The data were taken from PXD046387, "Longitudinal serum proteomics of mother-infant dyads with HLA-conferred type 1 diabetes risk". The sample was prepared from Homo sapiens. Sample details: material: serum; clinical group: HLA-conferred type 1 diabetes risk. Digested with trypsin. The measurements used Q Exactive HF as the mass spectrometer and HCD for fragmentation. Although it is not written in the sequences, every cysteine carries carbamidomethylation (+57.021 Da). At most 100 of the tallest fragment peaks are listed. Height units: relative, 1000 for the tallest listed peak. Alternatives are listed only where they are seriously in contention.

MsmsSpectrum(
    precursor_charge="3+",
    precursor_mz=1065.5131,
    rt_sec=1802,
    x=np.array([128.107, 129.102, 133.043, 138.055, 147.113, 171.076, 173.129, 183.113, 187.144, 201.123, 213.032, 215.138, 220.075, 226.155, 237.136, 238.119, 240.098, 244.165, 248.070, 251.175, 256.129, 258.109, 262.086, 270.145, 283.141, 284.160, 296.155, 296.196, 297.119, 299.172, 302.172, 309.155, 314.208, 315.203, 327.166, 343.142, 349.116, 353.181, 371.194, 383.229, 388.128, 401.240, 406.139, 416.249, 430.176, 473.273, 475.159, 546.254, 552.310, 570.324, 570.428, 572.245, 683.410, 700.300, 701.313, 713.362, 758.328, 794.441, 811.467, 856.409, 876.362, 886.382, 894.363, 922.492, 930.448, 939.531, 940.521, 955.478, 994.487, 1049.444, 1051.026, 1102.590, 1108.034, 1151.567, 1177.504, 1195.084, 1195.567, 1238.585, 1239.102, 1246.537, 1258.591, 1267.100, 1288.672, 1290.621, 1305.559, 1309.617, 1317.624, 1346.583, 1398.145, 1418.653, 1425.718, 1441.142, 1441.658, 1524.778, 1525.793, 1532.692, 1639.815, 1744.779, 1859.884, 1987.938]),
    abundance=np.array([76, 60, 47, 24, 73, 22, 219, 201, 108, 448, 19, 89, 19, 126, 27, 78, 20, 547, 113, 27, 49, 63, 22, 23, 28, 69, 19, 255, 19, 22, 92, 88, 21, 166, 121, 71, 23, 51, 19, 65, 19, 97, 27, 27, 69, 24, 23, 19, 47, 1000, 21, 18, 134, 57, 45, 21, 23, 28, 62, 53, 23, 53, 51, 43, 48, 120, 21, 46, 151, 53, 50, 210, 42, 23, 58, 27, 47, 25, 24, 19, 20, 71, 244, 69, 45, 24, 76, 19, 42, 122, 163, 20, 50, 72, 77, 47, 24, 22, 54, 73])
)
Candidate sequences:
* VTISCTGSSSNIGAGYDVHWYQQLPGTAPK | 0.99
Modified residues: only the fixed ones
Monoisotopic mass: 3193.5139 Da
Matched intensity: 78%
Source protein: Immunoglobulin lambda variable 1-40 (IGLV1-40, P01703)
Species: Homo sapiens
Order not fixed by the main ion series: V1-T2, G13-A14, G15-Y16
Fragment ions:
147.11,y_1
244.17,y_2
315.20,y_3
416.25,y_4
473.27,y_5
237.14,y_5++
570.32,y_6
683.41,y_7
811.47,y_8
939.53,y_9
1102.59,y_10
1288.67,y_11
1425.72,y_12
713.36,y_12++
1524.78,y_13
1639.82,y_14
1859.88,y_16
930.45,y_16++
1987.94,y_18
994.49,y_18++
1051.03,y_19++
1108.03,y_20++
1151.57,y_21++
1195.08,y_22++
1238.59,y_23++
1267.10,y_24++
1317.62,y_25++
1441.14,y_27++
201.12,b_2
314.21,b_3
401.24,b_4
129.10,y_1-H2O
226.16,y_2-H2O
552.31,y_6-H2O
794.44,y_8-NH3
922.49,y_9-NH3
1258.59,y_24-NH3++
183.11,b_2-H2O
296.20,b_3-H2O
383.23,b_4-H2O
173.13,a_2
187.14,internal TI-CO
215.14,internal TI
220.08,internal SC-CO
238.12,internal PGT-H2O
248.07,internal SC
256.13,internal PGT
262.09,internal CT
270.15,internal TAP
284.16,internal TIS-H2O
299.17,internal IGAG
302.17,internal TIS
327.17,internal PGTA
349.12,internal SCT
406.14,internal SCTG
133.04,imm C(cam)
1525.79,y_13 isotope